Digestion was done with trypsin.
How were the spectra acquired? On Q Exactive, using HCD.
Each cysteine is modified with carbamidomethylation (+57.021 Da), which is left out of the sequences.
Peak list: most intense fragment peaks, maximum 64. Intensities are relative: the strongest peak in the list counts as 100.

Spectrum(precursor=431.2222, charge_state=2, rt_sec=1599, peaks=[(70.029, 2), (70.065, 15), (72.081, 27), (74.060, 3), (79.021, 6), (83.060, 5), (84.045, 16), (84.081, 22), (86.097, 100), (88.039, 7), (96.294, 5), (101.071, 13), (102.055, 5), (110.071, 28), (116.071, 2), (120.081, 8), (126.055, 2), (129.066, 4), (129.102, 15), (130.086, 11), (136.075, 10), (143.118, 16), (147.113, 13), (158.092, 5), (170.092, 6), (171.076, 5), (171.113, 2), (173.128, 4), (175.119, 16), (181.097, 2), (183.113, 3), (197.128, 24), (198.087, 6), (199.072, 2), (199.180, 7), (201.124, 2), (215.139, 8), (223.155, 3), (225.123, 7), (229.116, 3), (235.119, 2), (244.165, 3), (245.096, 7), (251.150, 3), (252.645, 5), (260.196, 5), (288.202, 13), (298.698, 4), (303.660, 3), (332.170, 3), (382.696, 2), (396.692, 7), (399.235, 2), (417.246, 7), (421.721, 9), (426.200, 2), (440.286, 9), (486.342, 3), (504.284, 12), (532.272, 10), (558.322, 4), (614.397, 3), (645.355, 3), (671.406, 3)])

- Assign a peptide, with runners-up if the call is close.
  ELDPM(ox)IK [highly likely]

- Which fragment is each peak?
  70.065	P immonium
84.045	E-H2O immonium
84.081	K-NH3 immonium
86.097	L/I immonium
88.039	D immonium
102.055	a1
129.102	y1-H2O
130.086	y1-NH3
147.113	y1
215.139	a2
225.123	b2-H2O
252.645	y4++
260.196	y2
440.286	y4-CH4SO
504.284	y4

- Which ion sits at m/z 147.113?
  The m/z 147.113 peak is y1, meaning the last residue (K), charge 1+.